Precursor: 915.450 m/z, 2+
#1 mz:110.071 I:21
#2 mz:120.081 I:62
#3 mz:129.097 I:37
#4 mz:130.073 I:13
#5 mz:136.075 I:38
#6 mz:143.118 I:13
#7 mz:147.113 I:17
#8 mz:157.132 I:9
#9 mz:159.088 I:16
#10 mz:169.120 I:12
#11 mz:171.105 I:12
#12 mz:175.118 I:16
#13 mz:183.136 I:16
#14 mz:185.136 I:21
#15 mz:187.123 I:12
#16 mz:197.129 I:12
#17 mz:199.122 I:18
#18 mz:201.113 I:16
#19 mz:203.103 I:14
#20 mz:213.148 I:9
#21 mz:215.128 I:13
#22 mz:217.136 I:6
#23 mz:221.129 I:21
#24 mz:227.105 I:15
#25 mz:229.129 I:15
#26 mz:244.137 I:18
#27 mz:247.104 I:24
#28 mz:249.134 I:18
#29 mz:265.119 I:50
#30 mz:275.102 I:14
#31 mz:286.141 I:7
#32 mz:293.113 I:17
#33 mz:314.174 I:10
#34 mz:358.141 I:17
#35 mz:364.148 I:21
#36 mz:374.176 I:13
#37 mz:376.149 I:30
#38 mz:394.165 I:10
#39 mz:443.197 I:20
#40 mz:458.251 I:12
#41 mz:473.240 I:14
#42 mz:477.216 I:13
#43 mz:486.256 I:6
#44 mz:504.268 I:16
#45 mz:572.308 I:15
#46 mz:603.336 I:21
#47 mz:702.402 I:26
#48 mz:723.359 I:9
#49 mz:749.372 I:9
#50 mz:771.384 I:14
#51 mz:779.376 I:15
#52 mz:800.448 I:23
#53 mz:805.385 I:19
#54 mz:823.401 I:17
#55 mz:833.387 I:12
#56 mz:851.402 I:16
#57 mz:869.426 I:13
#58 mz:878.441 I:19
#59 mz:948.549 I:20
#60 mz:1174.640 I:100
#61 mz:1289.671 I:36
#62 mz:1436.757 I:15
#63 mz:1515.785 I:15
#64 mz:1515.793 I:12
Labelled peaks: y10 1174.640 | imm F 120.081 | a2 265.119 | imm Y 136.075 | y11 1289.671 | b3-H2O 376.149 | y6 702.402 | y5 603.336 | y8 948.549 | y1 147.113 | b2 293.113 | y4 504.268 | y12 1436.757 | PEFVV internal 572.308 | PEFV internal 473.240 | b2-H2O 275.102 | b3 394.165 | y4-H2O 486.256
Top candidate: EYTFDPEFVVVELDK
ID confidence: 99%
Modified residues: none | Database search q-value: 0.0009 | Measured neutral mass: 1828.885 Da | Residues the ladder does not order: E1-Y2, P6-E7, F8-V9, E12-D14

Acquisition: Digestion: trypsin.